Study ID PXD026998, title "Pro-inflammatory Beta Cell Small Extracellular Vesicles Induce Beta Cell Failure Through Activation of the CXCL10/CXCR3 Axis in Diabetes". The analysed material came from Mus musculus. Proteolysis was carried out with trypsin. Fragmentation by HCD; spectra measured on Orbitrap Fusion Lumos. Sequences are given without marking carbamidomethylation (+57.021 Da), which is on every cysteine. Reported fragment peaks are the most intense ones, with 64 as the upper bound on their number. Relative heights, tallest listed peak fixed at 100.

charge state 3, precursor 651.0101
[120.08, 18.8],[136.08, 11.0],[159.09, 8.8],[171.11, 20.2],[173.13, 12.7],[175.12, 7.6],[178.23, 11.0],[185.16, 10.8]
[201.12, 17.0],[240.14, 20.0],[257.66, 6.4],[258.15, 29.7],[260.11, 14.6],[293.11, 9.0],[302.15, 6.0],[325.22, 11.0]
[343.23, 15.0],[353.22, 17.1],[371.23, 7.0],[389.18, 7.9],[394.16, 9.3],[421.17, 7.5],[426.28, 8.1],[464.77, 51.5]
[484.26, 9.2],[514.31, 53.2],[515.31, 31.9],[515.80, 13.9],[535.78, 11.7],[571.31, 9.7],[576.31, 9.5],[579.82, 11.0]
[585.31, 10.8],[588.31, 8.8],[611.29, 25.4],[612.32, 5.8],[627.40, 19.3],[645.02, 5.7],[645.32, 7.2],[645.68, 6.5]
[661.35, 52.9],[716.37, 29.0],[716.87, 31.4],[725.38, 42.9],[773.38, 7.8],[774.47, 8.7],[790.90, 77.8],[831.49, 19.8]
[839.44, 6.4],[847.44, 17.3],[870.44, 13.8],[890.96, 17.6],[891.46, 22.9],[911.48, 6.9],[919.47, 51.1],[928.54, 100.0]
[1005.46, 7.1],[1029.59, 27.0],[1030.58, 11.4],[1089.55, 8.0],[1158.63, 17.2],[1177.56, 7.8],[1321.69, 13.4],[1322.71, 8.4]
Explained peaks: 175.12: y1 +R | 514.31: y4 +PNK | 257.66: y4 2+ | 627.40: y5 +L | 774.47: y6 +F | 831.49: y7 +G | 928.54: y8 +P | 464.77: y8 2+ | 1029.59: y9 +T | 1158.63: y10 +E | 579.82: y10 2+ | 1321.69: y11 +Y | 661.35: y11 2+ | 725.38: y12 2+ +Q | 790.90: y13 2+ +M | 847.44: y14 2+ +L | 890.96: y15 2+ +S | 919.47: y16 2+ +G | 171.11: b2 +LG | 258.15: b3 +S | 371.23: b4 +L | 1177.56: b11 | 571.31: y10-NH3 2+ | 716.37: y12-H2O 2+ | 716.87: y12-NH3 2+ | 240.14: b3-H2O | 353.22: b4-H2O | 484.26: b5-H2O | 612.32: b6-H2O | 343.23: a4 | 173.13: int SL-CO | 201.12: int SL | 260.11: int MQ | 293.11: int YE | 302.15: int PGF | 394.16: int YET | 120.08: imm. F | 136.08: imm. Y | 891.46: y15 2+ isotope
Proposed peptide: LGSLMQYETPGFLPNKR
Conf.: 99%
Chemical formula: C88H139N23O25S | Mass error: +2.6 ppm | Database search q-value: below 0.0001 | Source protein: Tetratricopeptide repeat domain 13 (Ttc13, A0A1L1SSC7) | Location: 495-511